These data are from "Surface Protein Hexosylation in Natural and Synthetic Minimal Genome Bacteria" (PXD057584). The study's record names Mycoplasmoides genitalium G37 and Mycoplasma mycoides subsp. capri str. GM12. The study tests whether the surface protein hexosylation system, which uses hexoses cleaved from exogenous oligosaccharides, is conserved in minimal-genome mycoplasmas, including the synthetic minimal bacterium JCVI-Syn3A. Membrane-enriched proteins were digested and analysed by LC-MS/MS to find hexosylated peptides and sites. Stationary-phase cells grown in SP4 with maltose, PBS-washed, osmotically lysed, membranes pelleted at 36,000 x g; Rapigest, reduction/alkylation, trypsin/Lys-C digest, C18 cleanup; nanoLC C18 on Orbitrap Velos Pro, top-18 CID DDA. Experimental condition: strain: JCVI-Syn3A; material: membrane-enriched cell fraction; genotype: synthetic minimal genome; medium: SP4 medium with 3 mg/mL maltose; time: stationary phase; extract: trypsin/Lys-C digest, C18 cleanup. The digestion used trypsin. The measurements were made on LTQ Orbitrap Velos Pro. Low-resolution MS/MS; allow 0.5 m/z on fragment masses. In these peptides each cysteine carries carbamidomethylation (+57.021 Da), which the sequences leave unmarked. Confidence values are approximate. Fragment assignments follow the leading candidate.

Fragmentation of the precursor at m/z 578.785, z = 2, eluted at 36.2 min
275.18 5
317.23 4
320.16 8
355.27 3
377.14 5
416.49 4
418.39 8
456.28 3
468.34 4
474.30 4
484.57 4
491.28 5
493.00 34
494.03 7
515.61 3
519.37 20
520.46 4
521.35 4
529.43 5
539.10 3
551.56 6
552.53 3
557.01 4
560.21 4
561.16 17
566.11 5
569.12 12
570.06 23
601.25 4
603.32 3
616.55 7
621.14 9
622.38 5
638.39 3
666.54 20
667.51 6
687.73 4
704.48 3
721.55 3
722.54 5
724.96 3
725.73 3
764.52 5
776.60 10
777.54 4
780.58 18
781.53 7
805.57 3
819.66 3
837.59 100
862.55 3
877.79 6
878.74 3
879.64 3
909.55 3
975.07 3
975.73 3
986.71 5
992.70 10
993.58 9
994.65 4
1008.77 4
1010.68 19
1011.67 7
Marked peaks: y3 +GIK = 317.23, y4 +T = 418.39, y5 +T = 519.37, y6 +F = 666.54, y7 +N = 780.58, y8 +G = 837.59, y9++ +F = 493.00, b3 +DGF = 320.16, b4 +G = 377.14, b5 +N = 491.28, b6 +F = 638.39, b10 = 1010.68, y8-H2O = 819.66, b5-NH3 = 474.30, b7-H2O = 721.55, b10-H2O = 992.70, precursor-H2O++ = 570.06, y5 isotope = 520.46, y6 isotope = 667.51, y7 isotope = 781.53, b10 isotope = 1011.67
Likeliest peptide: DGFGNFTTGIK
Reliability: confident, 99%
Other candidates: none in contention
Share of listed intensity explained: 60% | Bonds covered: 8 of 10 | Protein: Large ribosomal subunit protein uL5 (rplE, Q6MSN8) | Location: 124-134 | Specificity: one end was not made by the enzyme | Order taken from the database: D1-G2, G9-I10